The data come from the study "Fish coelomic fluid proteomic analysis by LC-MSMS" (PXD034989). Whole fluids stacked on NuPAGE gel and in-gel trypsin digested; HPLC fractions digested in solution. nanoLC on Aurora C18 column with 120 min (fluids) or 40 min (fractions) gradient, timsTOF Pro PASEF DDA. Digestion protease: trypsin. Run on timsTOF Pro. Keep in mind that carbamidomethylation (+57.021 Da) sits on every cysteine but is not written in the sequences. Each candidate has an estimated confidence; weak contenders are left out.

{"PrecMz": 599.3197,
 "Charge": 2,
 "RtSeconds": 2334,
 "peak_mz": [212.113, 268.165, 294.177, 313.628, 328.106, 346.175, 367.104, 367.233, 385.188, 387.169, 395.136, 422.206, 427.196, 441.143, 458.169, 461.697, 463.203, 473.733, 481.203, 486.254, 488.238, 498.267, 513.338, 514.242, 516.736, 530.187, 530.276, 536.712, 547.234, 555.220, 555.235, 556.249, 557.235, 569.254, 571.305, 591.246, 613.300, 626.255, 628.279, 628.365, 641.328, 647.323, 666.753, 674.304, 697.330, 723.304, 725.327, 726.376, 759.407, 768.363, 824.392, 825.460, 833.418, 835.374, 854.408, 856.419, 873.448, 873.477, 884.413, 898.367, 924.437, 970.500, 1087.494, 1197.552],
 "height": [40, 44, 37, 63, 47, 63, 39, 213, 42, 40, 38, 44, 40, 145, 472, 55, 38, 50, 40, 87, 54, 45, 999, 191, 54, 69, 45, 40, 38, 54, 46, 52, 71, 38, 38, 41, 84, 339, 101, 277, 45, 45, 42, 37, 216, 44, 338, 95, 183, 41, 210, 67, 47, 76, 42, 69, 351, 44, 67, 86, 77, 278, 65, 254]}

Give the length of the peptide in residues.
A total of 11 residues.

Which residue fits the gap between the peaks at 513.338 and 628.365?
Between the peaks lies a gap of 115.027, matching aspartate (D), for which the residue mass is 115.027.

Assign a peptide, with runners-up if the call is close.
QVPNMDPAVVK
ID confidence: 0.99

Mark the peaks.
[(268.165, "PAV internal"), (367.233, "PAVV internal"), (422.206, "b4-NH3"), (458.169, "PNMD internal"), (513.338, "y5"), (555.220, "PNMDP internal"), (626.255, "PNMDPA internal"), (628.365, "y6"), (759.407, "y7"), (835.374, "b8-H2O"), (856.419, "y8-NH3"), (873.448, "y8"), (970.500, "y9")]

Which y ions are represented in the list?
y5, y6, y7, y8 and y9.

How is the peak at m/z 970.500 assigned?
It is y9 at m/z 970.500: the last 9 residues (PNMDPAVVK), charge 1+.

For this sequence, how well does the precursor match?
Error in ppm: +2.1 (calculated m/z 599.3184).

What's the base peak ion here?
At m/z 513.338: y5, corresponding to the last 5 residues (PAVVK), charge 1+.